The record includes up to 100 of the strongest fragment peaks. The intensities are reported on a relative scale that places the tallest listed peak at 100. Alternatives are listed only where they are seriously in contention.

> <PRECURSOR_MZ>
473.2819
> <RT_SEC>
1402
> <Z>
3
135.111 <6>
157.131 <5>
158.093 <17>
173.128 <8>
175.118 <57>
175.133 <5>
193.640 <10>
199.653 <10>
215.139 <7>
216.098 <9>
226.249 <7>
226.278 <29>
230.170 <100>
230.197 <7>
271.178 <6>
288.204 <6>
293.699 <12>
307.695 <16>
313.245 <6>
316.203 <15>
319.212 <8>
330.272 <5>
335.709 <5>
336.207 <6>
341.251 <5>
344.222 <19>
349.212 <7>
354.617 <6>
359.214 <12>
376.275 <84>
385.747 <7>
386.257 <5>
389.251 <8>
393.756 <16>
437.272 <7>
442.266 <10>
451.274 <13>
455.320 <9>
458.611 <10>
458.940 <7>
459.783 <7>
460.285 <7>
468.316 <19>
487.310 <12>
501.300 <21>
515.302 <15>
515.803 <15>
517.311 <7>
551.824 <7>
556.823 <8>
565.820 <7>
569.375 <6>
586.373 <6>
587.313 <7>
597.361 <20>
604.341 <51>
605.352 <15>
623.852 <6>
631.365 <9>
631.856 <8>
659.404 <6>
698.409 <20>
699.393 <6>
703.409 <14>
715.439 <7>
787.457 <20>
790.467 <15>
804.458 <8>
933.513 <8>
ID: (+229.16)-RVETVSQTLR
Confidence: 0.99
Modified residues: a TMT 6/10/11-plex tag on the N-terminus
Calculated monoisotopic mass: 1416.8252 Da
Mass error: -0.9 ppm
Source protein: Rho GTPase-activating protein 18 (ARHGAP18, Q8N392)
Residues: 151-160
Organism: Homo sapiens
Observed mass: 1416.824 Da
Annotation: y1-NH3 at 158.093 | y1 at 175.118 | b1²⁺ at 193.640 | whole tag at 230.170 | y2-NH3 at 271.178 | y2 at 288.204 | b3²⁺ at 307.695 | b4-H2O²⁺ at 349.212 | y3 at 389.251 | b6-H2O²⁺ at 442.266 | b6²⁺ at 451.274 | b2-NH3 at 468.316 | b7²⁺ at 515.302 | b7²⁺+i at 515.803 | y4 at 517.311 | b8-H2O²⁺ at 556.823 | b8²⁺ at 565.820 | y5-NH3 at 587.313 | b3-NH3 at 597.361 | y5 at 604.341 | b4-NH3 at 698.409 | y6 at 703.409 | b4 at 715.439 | y7 at 804.458 | y8 at 933.513

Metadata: Source species: Homo sapiens. The sample: strain: SaOS-2; material: osteosarcoma cells; tmt mix: MST4 overexpression and empty vector control, three replicates each. The digesting enzyme was trypsin. Which instrument and fragmentation? Orbitrap Fusion and HCD.